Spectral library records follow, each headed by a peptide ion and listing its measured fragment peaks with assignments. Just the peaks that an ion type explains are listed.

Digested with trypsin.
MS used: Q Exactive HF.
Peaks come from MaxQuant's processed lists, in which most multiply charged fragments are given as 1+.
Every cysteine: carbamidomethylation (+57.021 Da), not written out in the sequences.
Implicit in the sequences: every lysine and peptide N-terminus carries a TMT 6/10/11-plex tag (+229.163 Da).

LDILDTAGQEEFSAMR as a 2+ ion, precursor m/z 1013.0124
120.081,112 imm F
158.093,57 y1-NH3
175.119,240 y1
230.170,999 cleaved tag
258.108,36 internal-QE
315.259,175 a1
343.254,187 b1
458.281,980 b2
543.370,84 a3
571.365,143 b3
611.297,115 y5
684.450,120 b4
740.339,76 y6
799.476,311 b5
900.524,49 b6
971.560,57 b7
1028.581,41 b8
1125.499,37 y10
1226.546,290 y11
1341.571,55 y12
1454.654,61 y13
1567.739,124 y14
1682.762,39 y15
Conf.: 99%